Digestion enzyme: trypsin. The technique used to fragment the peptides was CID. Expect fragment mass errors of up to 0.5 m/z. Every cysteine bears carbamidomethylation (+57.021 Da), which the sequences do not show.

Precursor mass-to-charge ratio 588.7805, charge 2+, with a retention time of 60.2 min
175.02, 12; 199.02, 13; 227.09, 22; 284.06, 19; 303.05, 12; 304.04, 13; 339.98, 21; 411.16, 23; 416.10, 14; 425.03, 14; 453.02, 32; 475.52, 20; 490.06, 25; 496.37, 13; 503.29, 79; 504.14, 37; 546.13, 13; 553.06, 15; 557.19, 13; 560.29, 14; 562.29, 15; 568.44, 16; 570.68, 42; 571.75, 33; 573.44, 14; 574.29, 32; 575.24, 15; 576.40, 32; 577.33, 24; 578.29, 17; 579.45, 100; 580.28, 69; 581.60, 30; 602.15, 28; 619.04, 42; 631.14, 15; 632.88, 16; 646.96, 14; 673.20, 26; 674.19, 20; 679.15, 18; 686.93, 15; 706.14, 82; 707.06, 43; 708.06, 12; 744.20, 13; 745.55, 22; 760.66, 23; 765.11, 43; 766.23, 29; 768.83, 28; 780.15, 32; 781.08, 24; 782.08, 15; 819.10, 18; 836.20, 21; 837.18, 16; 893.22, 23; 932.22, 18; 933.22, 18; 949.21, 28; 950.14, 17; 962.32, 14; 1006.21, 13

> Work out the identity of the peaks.
- y1+ +R, 175.02
- y2+ +E, 304.04
- y3+ +W, 490.06
- y4+ +E, 619.04
- y5+ +S, 706.14
- y6+ +L, 819.10
- y7+ +L, 932.22
- y4-NH3+, 602.15
- b3-H2O+, 339.98
- b4-H2O+, 453.02
- prec-H2O++, 579.45
- y5+ isotope, 707.06

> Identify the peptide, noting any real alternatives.
EDLLSEWER [99%]

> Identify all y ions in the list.
y1, y2, y3, y4, y5, y6 and y7.